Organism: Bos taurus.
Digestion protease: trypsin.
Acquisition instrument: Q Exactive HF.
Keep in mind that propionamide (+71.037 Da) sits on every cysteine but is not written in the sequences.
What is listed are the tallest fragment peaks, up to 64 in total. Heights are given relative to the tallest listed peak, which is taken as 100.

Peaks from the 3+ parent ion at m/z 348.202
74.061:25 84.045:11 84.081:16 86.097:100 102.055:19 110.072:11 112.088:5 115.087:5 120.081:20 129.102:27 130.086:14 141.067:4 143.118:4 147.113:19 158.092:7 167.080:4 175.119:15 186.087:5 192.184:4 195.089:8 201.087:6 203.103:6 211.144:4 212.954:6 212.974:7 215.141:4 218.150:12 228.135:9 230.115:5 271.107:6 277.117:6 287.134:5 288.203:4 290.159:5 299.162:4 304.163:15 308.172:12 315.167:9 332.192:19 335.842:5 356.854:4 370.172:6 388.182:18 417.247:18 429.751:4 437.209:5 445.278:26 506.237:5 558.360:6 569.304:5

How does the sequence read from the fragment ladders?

With a charge of 3+, the precursor at m/z 348.202 amounts to 1041.584 Da as a neutral molecule.

The y-ion series, read from the C-terminus, with a start of 19.018 (water plus a proton):
y1 147.113: +128.095 = K
y2 218.150: +71.037 = A
y3 332.192: +114.042 = N
y4 445.278: +113.086 = L/I
y5 558.360: +113.082 = L/I
MH+ minus the last y ion: 484.23 = a stretch of undetermined residues

b-ion ladder, read starting at the N-terminus, from a single proton (1.007):
b2 203.103: +202.096 = possibly A + M, or T + T (order not shown)
b4 388.182: +185.079 = possibly A + N, or G + Q (order not shown)

Given the precursor mass, the b ion at 388.182 and the y ion at 558.360 break bonds that are 97.06 apart: P

Result: {202.096}{185.079}PLLNAK, incomplete where a mass is shown. Read L as L or I.

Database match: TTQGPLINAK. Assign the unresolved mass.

- TT: calculated 202.095, observed 202.096
- QG: calculated 185.080, observed 185.079
Whole peptide: calculated 1041.582 Da, measured 1041.584.

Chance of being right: 99%
Peak assignments:
- 74.061: y1 2+
- 84.045: imm(Q-NH3)
- 84.081: imm(K-NH3)
- 86.097: imm(L/I)
- 129.102: y1-H2O
- 130.086: y1-NH3
- 147.113: y1
- 158.092: QG-CO internal
- 186.087: QG internal
- 203.103: b2
- 211.144: PL internal
- 218.150: y2
- 228.135: IN internal
- 230.115: TQ internal
- 287.134: TQG internal
- 315.167: y3-NH3
- 332.192: y3
- 370.172: b4-H2O
- 388.182: b4
- 445.278: y4
- 558.360: y5